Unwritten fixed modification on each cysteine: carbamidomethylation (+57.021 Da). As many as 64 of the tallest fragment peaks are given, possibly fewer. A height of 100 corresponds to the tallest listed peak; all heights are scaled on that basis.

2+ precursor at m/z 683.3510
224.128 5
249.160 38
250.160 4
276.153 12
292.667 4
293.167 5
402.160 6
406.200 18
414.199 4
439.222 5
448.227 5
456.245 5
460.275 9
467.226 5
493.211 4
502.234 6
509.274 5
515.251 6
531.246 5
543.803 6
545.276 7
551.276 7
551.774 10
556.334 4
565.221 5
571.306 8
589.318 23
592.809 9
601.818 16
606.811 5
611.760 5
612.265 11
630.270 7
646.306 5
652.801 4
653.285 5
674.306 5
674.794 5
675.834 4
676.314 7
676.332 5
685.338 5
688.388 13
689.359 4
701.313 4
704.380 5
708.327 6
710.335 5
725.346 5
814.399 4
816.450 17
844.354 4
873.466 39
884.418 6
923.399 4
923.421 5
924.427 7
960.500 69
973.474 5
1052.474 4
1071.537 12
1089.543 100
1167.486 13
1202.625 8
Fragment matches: [(276.153, "y2"), (460.275, "y4"), (589.318, "y5"), (688.388, "y6"), (816.450, "y7"), (873.466, "y8"), (960.500, "y9"), (1089.543, "y10"), (545.276, "y10(2+)"), (1202.625, "y11"), (601.818, "y11(2+)"), (406.200, "b3"), (571.306, "y5-H2O"), (1071.537, "y10-H2O"), (592.809, "y11-H2O(2+)"), (249.160, "a2"), (402.160, "ESGQ internal"), (414.199, "GQVE internal")]
Plausible peptides:
#1 YLESGQVELAEK - 99%
Modified residues: none | Calculated monoisotopic mass: 1364.6824 Da | Matched intensity: 62% | Backbone bonds with an ion: 9 of 11 | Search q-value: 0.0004 | Observed mass: 1364.687 Da

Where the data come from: The analysed material came from Adineta vaga. Recorded for this sample: material: whole animal soluble protein extract. Digestion protease: trypsin. Analysis was carried out on timsTOF Pro.